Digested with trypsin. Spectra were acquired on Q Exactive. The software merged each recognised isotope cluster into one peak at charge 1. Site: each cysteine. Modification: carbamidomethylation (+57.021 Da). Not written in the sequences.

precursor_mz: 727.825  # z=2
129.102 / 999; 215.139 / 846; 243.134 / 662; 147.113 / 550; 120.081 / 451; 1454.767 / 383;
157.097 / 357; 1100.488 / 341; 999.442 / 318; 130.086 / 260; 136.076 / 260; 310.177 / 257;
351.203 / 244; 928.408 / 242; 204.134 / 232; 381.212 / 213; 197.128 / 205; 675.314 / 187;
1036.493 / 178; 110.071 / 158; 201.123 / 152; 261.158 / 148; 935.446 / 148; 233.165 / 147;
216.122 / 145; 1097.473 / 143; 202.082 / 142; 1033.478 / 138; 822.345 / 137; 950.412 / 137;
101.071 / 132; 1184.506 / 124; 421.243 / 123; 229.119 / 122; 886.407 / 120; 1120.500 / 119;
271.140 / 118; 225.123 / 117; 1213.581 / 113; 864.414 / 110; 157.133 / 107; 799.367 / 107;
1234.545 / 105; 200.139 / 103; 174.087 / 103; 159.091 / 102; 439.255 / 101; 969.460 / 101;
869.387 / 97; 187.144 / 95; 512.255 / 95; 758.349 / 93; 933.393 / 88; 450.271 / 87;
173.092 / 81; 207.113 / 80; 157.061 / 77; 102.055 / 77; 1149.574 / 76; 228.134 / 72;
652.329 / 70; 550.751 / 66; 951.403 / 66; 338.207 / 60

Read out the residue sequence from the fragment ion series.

A neutral mass of 1453.635 Da follows from the precursor at m/z 727.825 with charge 2+.

Start at 19.018 (water plus a proton) and follow the y series from the C-terminus:
y1 147.113: +128.095 = K
y2 310.177: +163.064 = Y
y3 381.212: +71.035 = A
y4 512.255: +131.043 = M
y5 675.314: +163.059 = Y
y6 822.345: +147.031 = M(+15.99)
y7 950.412: +128.067 = Q
y8 1097.473: +147.061 = F
y9 1184.506: +87.033 = S
Spacing between the final y ion and MH+: 270.14 = perhaps N + R (order unknown)

Beginning at a proton (1.007), read the b ions from the N-terminus:
b ion 157.097: +156.090 = perhaps R, or G + V (order unknown)
b ion 271.140: +114.043 = N

These singly charged ions give only part of the sequence: {156.090}NSFQM[Oxidation]YMAYK.

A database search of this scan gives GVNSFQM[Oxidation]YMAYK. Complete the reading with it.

- GV: calculated 156.090, observed 156.090
Calculated mass 1453.637 Da; observed 1453.635 Da.

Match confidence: very high
Peaks accounted for: a2+ 129.102, y1+ 147.113, immonium F 120.081, b2+ 157.097, y1-NH3+ 130.086, immonium Y 136.076, y2+ 310.177, y3+ 381.212, y5+ 675.314, y8+ 1097.473, y8-CH4SO+ 1033.478, y6+ 822.345, y7+ 950.412, immonium Q 101.071, y9+ 1184.506, y7-CH4SO+ 886.407, b3+ 271.140, y4+ 512.255, y6-CH4SO+ 758.349, y7-NH3+ 933.393